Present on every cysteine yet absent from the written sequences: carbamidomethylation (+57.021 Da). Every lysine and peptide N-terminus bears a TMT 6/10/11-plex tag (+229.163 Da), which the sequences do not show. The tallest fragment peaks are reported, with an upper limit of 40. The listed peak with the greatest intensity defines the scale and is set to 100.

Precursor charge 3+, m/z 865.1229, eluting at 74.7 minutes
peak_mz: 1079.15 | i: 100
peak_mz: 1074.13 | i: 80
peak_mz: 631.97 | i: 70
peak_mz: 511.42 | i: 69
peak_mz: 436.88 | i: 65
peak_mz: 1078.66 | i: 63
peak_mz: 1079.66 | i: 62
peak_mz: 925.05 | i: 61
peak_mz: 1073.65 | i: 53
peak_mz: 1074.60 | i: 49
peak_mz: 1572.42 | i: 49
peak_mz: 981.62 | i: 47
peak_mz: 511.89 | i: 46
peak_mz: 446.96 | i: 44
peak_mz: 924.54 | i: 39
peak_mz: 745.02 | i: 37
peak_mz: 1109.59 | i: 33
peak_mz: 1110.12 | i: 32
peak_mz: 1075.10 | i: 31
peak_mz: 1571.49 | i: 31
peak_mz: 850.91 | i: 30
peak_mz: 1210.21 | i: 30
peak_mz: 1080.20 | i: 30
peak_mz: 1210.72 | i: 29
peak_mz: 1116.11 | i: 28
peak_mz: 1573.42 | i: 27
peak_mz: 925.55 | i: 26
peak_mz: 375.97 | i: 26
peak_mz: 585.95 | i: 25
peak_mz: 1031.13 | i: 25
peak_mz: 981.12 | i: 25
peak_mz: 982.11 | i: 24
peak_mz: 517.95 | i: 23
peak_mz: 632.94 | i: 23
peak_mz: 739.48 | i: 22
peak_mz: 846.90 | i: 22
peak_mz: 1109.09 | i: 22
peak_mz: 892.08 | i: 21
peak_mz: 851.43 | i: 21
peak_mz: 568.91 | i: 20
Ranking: not identified
Neutral mass: 2592.347 Da

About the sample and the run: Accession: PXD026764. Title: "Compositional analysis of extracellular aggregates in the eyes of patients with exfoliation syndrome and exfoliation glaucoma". The sample was obtained from Homo sapiens. Lens capsule and aqueous humor from cataract surgery patients with exfoliation syndrome or exfoliation glaucoma were compared with cataract controls using TMT proteomics. The aim was to define the composition of exfoliation material and find biomarkers. Experimental condition: material: lens capsule; fraction: 21% acetonitrile elution step. Enzymatic digestion was performed using trypsin. Acquired on Orbitrap Fusion with CID. The fragment scans are low resolution (about ±0.5 m/z).